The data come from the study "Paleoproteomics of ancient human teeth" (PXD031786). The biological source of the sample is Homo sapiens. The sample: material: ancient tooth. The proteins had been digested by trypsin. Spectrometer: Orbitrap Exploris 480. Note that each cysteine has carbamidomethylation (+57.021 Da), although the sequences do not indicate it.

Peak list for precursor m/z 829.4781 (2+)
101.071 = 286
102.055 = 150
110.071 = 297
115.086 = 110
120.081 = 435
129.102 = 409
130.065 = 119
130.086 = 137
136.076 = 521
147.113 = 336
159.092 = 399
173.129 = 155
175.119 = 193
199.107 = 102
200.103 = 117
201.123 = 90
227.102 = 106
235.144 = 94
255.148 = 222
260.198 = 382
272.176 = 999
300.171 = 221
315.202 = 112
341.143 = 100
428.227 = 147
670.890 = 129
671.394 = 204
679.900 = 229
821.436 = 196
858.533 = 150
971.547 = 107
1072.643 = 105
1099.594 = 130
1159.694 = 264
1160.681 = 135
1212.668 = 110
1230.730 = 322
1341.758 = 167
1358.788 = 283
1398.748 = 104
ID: WIQASTLKELLDLK
Estimated confidence: secure, 99%
Calculated mass: 1656.9451 Da
Matched intensity: 62%
Bonds covered: 7 of 13
Source protein: Xanthine dehydrogenase/oxidase (XDH, P47989)
Location: 236-249
Organism: Homo sapiens
Order taken from the database: W1-I2, T6-L7, K8-D12
What each peak is:
101.07	Q immonium
102.06	E immonium
129.10	y1-18
130.09	y1-17
147.11	y1
159.09	W immonium
200.10	internal QA
260.20	y2
272.18	a2
300.17	b2
428.23	b3
670.89	y12-18^2
671.39	y12-17^2
679.90	y12^2
858.53	y7
1072.64	y9
1159.69	y10
1230.73	y11
1341.76	y12-17
1358.79	y12
1398.75	b12